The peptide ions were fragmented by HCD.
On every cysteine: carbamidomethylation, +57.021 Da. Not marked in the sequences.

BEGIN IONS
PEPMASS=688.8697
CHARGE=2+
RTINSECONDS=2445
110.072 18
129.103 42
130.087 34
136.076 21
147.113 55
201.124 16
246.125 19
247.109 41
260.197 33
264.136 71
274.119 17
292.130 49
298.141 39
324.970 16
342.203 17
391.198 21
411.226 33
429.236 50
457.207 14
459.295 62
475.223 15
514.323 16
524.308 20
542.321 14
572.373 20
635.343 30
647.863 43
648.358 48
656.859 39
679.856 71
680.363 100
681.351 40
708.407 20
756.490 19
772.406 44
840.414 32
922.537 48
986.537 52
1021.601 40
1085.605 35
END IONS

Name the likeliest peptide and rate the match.
QYVTLHDM(ox)ILK
Chance of being right: 0.99

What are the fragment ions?
147.113 -> y1 +K; 260.197 -> y2 +L; 635.343 -> y5 +DM(ox)I; 772.406 -> y6 +H; 986.537 -> y8 +TL; 1085.605 -> y9 +V; 292.130 -> b2 +QY; 391.198 -> b3 +V; 129.103 -> y1-H2O; 130.087 -> y1-NH3; 708.407 -> y6-CH4SO; 922.537 -> y8-CH4SO; 1021.601 -> y9-CH4SO; 274.119 -> b2-H2O; 475.223 -> b4-NH3; 264.136 -> a2; 679.856 -> p-H2O^2; 201.124 -> VT internal; 110.072 -> immonium H; 136.076 -> immonium Y; 680.363 -> p-H2O^2+i

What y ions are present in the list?
y1, y2, y5, y6, y8 and y9.